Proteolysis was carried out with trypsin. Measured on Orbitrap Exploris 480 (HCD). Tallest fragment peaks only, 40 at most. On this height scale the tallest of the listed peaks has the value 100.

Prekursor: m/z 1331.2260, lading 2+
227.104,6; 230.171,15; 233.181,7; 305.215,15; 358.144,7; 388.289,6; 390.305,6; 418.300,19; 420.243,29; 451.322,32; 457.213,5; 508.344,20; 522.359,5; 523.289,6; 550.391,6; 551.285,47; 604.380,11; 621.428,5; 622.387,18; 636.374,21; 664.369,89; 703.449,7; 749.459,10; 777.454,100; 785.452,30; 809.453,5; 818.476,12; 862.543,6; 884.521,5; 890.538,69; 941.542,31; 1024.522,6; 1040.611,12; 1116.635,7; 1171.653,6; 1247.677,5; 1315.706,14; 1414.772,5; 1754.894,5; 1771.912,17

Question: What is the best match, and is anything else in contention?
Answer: (+304.21)-DMIILPEMVGSMVGVYNGK(+304.21)
Probability: 99%
Also possible: nothing close

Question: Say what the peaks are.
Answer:
mz,ion
227.10,int(PE)
305.22,tag ion
358.14,int(PEM)
420.24,b1
451.32,y1
457.21,int(PEMV)
508.34,y2
523.29,a2
551.29,b2
604.38,y3-H2O
622.39,y3
636.37,a3
664.37,b3
749.46,a4
777.45,b4
785.45,y4
862.54,a5
884.52,y5
890.54,b5
941.54,y6
1040.61,y7
1116.64,b7
1171.65,y8
1247.68,b8
1315.71,y10
1414.77,y11
1754.89,y14-NH3
1771.91,y14

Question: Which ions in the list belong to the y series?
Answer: y1, y2, y3, y4, y5, y6, y7, y8, y10, y11 and y14.

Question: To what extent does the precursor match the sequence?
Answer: Theory gives m/z 1331.2191; the error is then +5.2 ppm.

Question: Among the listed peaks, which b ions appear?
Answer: b1, b2, b3, b4, b5, b7 and b8.

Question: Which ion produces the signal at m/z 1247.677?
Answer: Peak m/z 1247.677 -> b8: the first 8 residues (DMIILPEM), charge 1+.